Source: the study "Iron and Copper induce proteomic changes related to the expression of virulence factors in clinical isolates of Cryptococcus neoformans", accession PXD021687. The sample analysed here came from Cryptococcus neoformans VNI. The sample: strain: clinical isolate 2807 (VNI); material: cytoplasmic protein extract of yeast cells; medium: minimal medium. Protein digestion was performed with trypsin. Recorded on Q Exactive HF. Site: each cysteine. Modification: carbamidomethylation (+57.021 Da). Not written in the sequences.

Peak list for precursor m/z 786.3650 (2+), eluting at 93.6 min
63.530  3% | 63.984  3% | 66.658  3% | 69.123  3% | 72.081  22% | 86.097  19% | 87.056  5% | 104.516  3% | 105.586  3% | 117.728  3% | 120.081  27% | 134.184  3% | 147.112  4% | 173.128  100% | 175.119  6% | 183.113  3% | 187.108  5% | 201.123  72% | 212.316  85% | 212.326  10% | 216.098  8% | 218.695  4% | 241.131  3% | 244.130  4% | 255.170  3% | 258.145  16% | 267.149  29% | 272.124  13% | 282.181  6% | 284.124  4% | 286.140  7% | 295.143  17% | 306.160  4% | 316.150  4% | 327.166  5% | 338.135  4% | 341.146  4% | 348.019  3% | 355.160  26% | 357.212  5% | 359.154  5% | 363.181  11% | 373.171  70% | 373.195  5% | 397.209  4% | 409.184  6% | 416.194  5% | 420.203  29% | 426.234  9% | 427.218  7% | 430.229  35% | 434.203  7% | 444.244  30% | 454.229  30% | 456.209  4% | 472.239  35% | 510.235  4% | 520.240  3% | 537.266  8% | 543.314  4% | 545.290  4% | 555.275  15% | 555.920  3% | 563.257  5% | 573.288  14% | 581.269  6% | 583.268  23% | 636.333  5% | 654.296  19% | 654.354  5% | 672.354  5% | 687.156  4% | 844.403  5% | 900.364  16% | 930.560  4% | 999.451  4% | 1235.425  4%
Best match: SLGDVTVDMAYGGMR
Probability: 99%
Modified residues: none | Molecular formula: C65H106N18O23S2 | Monoisotopic mass: 1570.7120 Da | Precursor error: +2.2 ppm | Source protein: Citrate synthase (CNAG_00061, J9VHV5) | Taxon: Cryptococcus neoformans
Assigned peaks:
- y1, 175.12
- y2, 306.16
- y3, 363.18
- y4, 420.20
- y5, 583.27
- y6, 654.30
- y8, 900.36
- b2, 201.12
- b3, 258.15
- b4, 373.17
- b5, 472.24
- b6, 573.29
- b7, 672.35
- b2-H2O, 183.11
- b4-H2O, 355.16
- b5-H2O, 454.23
- b6-H2O, 555.28
- a2, 173.13
- a5, 444.24
- a6, 545.29
- int(GDV), 272.12
- int(LGD), 286.14
- int(DVT), 316.15
- immonium V, 72.08
- immonium L/I, 86.10